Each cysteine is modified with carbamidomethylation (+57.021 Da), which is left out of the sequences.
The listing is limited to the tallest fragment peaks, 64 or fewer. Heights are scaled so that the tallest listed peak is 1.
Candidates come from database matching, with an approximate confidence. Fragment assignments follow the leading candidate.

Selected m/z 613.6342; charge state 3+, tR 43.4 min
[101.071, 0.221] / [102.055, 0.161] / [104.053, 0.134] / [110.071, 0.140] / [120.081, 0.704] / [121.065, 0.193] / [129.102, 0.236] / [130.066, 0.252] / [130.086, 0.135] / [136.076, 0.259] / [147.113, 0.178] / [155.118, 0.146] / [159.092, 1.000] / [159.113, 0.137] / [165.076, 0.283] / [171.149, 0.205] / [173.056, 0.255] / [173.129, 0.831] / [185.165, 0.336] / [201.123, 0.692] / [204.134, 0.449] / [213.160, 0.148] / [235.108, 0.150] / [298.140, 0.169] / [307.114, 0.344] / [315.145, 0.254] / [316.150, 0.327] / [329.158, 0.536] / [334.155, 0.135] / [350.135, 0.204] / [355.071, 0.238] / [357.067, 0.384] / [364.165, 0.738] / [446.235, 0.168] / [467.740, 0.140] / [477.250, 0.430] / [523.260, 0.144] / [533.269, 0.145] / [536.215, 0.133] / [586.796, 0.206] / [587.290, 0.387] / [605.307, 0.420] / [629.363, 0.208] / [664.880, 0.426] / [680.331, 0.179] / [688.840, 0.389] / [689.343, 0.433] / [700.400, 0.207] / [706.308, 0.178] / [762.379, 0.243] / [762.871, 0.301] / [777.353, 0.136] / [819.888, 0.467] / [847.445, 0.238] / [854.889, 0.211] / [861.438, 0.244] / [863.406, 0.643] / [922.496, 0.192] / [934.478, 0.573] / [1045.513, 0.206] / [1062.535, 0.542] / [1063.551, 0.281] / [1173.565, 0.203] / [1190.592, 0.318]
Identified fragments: y7 at 847.45, y8 +S at 934.48, y8^2 at 467.74, y9 +Q at 1062.54, y10 +Q at 1190.59, y11^2 +W at 688.84, y12^2 +F at 762.38, y13^2 +D at 819.89, y14^2 +S at 863.41, b2 +LS at 201.12, b3 +D at 316.15, b6 +FWQ at 777.35, y9-17 at 1045.51, y9-17^2 at 523.26, y10-17 at 1173.57, y10-18^2 at 586.80, y10-17^2 at 587.29, y11-17^2 at 680.33, y14-17^2 at 854.89, b3-18 at 298.14, a2 at 173.13, internal WQ at 315.15, internal FW at 334.16, internal SDF at 350.14, internal SDFW at 536.22, Imm-Q at 101.07, Imm-F at 120.08, Imm-W at 159.09, y11^2 iso1 at 689.34
Candidate peptides:
1) LSDFWQQSKQICGKN [0.99]
Modifications: only the fixed ones
Formula: C80H123N23O25S
Calculated monoisotopic mass: 1837.8781 Da
Mass error: +1.4 ppm
Explained intensity: 53%
Protein's organism: Homo sapiens
Order not fixed by the main ion series: K9-N15

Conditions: Species sampled: Homo sapiens. The data were collected using HCD fragmentation.